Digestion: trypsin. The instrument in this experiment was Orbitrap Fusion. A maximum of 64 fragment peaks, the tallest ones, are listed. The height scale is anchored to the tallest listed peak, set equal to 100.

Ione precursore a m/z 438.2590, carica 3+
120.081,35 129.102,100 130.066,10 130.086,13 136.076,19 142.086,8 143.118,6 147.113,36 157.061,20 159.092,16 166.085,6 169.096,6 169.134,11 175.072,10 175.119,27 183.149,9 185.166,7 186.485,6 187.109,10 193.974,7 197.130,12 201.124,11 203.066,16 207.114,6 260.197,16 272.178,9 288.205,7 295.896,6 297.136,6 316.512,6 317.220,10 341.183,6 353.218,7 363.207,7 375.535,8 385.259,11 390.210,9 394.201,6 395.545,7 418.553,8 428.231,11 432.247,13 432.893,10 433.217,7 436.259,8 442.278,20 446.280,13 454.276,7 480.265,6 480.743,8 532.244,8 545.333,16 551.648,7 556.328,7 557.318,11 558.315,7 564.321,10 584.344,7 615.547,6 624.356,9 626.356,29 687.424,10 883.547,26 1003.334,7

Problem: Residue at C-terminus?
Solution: Lysine (K).

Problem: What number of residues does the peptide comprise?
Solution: 11 residues.

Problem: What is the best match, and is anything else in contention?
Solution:
* SDVKPVIQWLK, firm

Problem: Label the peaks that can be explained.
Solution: 147.113 is y1 +K, 260.197 is y2 +L, 446.280 is y3 +W, 687.424 is y5 +IQ, 883.547 is y7 +PV, 442.278 is y7++, 203.066 is b2 +SD, 626.356 is b6, 129.102 is y1-H2O, 130.086 is y1-NH3, 556.328 is y4-H2O, 557.318 is y4-NH3, 175.072 is a2, 428.231 is internal IQW, 624.356 is internal PVIQW, 159.092 is immonium W

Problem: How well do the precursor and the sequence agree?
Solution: The calculated m/z comes out at 438.2590, for an error of +0.1 ppm.

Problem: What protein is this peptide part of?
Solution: Fibroblast growth factor receptor-like 1 (FGFRL1, Q8N441), residues 272 to 282.

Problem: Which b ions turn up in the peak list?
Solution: b2 and b6.

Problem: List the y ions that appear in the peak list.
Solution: y1, y2, y3, y5 and y7.